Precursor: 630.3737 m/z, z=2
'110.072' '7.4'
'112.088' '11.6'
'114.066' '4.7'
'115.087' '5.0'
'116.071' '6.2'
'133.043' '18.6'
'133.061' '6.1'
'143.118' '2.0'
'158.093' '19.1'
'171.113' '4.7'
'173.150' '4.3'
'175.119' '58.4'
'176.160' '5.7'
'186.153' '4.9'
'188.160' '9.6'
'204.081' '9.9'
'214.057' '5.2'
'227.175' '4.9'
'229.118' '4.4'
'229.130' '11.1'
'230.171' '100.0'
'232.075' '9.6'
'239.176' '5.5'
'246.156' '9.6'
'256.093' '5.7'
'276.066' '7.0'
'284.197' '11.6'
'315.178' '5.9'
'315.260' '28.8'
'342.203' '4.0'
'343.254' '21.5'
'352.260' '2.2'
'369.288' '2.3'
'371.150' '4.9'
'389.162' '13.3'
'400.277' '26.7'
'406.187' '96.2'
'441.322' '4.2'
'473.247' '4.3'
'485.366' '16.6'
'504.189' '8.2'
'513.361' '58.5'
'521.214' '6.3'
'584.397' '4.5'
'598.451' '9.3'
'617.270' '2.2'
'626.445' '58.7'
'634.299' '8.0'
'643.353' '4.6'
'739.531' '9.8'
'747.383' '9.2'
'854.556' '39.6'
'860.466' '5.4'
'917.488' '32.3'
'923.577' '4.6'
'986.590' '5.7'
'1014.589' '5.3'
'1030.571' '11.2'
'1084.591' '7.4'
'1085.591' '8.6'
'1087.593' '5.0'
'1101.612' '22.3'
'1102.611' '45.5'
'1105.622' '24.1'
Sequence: [TMT6plex]-LGLLLDC[Carbamidomethyl]AR, probability 99%
Modifications: a TMT 6/10/11-plex tag on the N-terminus and carbamidomethylation on C7 | Chemical formula: C52[13C]4H99N14[15N]O15S | Precursor mass error: +4.6 ppm | Matched intensity: 76% | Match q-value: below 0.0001 | Protein match: Kelch-like protein 40 (Klhl40, Q9D783) | Location: 139-147 | Observed mass: 1258.733 Da
Peaks accounted for: 175.119 [y1] | 246.156 [y2] | 406.187 [y3] | 521.214 [y4] | 634.299 [y5] | 747.383 [y6] | 860.466 [y7] | 917.488 [y8] | 343.254 [b1] | 400.277 [b2] | 513.361 [b3] | 626.445 [b4] | 739.531 [b5] | 854.556 [b6] | 1014.589 [b7] | 158.093 [y1-17] | 229.130 [y2-17] | 389.162 [y3-17] | 504.189 [y4-17] | 617.270 [y5-17] | 315.260 [a1] | 485.366 [a3] | 598.451 [a4] | 986.590 [a7] | 143.118 [internal-GL-28] | 171.113 [internal-GL] | 204.081 [internal-C[Carbamidomethyl]A-28] | 227.175 [internal-LL] | 229.118 [internal-LD] | 232.075 [internal-C[Carbamidomethyl]A] | 276.066 [internal-DC[Carbamidomethyl]] | 284.197 [internal-GLL] | 342.203 [internal-LLD] | 112.088 [imm R-17] | 133.043 [imm C(cam)] | 230.171 [tag ion]

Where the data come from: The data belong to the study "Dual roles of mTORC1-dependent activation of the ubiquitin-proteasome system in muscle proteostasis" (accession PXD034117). The sample derives from Mus musculus. Sample conditions: material: skeletal muscle. For digestion, trypsin was used. The instrument in this experiment was Q Exactive HF.